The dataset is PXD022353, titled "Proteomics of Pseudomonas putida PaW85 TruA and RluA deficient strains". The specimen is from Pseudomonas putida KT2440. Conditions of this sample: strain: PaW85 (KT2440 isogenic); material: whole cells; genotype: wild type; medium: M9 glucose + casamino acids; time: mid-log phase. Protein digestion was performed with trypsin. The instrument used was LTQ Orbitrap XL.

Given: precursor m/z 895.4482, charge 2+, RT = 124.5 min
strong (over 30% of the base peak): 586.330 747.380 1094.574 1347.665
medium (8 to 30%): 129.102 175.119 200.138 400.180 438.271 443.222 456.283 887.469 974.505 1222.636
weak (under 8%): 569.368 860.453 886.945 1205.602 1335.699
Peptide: AKNEPFESGMLPVGSAR
Estimated confidence: 90%
PTMs: none
Calculated monoisotopic mass: 1788.8829 Da
Explained intensity: 45%
Bonds covered: 6 of 16
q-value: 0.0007
Precursor neutral mass: 1788.882 Da
Explained peaks:
m/z 175.119: y1
m/z 586.330: y6
m/z 887.469: y9
m/z 974.505: y10
m/z 1347.665: y13
m/z 200.138: b2
m/z 443.222: b4